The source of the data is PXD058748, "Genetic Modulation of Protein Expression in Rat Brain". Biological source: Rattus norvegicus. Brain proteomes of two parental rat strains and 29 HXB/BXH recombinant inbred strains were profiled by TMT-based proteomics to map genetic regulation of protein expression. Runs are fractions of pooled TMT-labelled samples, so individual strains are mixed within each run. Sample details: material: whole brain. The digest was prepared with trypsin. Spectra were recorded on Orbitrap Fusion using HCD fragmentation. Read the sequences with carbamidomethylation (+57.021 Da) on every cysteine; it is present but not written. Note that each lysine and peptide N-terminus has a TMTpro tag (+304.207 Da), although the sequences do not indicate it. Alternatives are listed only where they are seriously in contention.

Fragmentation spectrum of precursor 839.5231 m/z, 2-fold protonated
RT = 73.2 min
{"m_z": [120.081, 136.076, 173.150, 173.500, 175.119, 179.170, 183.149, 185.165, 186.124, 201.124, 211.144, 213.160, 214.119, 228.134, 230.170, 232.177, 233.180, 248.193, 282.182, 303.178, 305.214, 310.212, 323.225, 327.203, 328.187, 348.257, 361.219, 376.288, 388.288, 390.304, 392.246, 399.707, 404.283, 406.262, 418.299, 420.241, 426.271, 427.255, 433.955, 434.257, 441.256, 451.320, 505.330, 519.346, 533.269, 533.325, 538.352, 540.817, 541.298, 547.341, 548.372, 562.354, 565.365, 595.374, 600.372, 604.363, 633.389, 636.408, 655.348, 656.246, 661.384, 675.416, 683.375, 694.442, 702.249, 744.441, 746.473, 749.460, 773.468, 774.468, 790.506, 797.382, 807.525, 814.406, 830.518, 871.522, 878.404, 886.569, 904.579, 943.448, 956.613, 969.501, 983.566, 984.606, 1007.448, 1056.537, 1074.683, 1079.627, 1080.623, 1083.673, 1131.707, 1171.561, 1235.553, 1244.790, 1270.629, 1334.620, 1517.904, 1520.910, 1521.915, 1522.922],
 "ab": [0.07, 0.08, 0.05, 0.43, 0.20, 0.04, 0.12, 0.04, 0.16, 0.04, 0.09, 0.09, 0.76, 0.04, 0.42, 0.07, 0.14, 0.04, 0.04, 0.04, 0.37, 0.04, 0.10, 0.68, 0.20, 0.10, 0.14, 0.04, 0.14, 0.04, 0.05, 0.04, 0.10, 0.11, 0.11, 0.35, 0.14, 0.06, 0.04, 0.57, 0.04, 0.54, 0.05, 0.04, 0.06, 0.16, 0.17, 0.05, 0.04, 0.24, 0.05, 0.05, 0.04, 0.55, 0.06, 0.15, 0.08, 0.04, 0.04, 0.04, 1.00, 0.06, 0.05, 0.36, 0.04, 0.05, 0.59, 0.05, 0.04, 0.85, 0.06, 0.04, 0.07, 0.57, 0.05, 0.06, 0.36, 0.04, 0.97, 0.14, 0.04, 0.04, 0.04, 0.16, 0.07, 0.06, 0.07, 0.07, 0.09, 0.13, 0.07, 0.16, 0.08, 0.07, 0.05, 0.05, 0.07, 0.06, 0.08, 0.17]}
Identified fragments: 661.384 (b4), 904.579 (y6), 774.468 (b5), 746.473 (a5), 434.257 (b1), 595.374 (y3), 451.320 (y1), 305.214 (tag ion), 694.442 (y4), 547.341 (b2), 538.352 (y2), 984.606 (b7), 604.363 (b3), 1083.673 (b8), 183.149 (internal IP-CO), 406.262 (a1), 213.160 (internal IV), 211.144 (internal IP), 633.389 (a4), 807.525 (y5), 1244.790 (y10), 1074.683 (y8), 1131.707 (y9), 871.522 (b6), 790.506 (y5-NH3), 830.518 (prec-H2O++), 185.165 (internal IV-CO), 886.569 (y6-H2O), 519.346 (a2), 956.613 (a7), 310.212 (internal PIV), 228.134 (internal LGG)
Best candidate: ELGGIPIVGSK, probability 99%
Modified residues: only the fixed ones; Elemental formula: C64[13C]14H134N14[15N]4O21; Matched intensity: 49%; Cleavages seen: 10 of 10; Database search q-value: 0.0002; Order not shown by the fragments: none